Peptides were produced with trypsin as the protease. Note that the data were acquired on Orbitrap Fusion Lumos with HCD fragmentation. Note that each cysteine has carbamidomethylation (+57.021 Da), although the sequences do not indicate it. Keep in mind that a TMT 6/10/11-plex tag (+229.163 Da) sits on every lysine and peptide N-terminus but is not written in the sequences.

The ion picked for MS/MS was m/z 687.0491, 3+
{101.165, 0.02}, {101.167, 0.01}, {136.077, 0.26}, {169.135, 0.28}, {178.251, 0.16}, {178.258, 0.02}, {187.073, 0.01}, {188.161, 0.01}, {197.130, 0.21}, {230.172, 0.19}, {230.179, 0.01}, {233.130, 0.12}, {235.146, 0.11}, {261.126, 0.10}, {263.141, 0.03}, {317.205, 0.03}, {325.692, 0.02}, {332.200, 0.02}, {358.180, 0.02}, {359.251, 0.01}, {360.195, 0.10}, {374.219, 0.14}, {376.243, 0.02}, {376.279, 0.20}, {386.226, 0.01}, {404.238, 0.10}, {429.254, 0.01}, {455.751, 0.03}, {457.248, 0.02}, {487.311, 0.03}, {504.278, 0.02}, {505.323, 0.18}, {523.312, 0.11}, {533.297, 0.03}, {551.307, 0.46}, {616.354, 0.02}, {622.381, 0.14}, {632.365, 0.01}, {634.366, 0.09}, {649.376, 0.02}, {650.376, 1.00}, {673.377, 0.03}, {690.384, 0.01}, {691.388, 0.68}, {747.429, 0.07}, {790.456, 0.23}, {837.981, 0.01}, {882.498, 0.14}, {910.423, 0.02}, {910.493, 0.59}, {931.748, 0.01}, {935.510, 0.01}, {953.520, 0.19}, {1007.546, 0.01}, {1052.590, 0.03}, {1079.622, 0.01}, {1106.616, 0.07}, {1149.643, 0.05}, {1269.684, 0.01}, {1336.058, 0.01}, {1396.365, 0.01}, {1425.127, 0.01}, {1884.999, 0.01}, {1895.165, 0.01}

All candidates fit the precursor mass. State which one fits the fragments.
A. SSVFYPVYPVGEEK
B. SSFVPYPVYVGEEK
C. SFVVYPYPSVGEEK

It is B, SSFVPYPVYVGEEK.

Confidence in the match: confident, 99%
Annotated peaks: Imm-Y at 136.077; internal VP-CO at 169.135; internal GE at 187.073; internal VP at 197.130; tag ion at 230.172; internal PY-CO at 233.130; internal VY-CO at 235.146; internal PY at 261.126; internal VY at 263.141; b1 at 317.205; internal PYP at 358.180; y1-NH3 at 359.251; internal VPY at 360.195; a2 at 376.243; y1 at 376.279; b2-H2O at 386.226; b2 at 404.238; internal VPYP at 457.248; y2-H2O at 487.311; y2 at 505.323; a3 at 523.312; b3-H2O at 533.297; b3 at 551.307; y3-H2O at 616.354; a4 at 622.381; b4-H2O at 632.365; y3 at 634.366; b4 at 650.376; y4-H2O at 673.377; y4 at 691.388; b5 at 747.429; y5 at 790.456; a6 at 882.498; b6 at 910.493; y6-H2O at 935.510; y6 at 953.520; b7 at 1007.546; y7 at 1052.590; b8 at 1106.616; y8 at 1149.643; b9 at 1269.684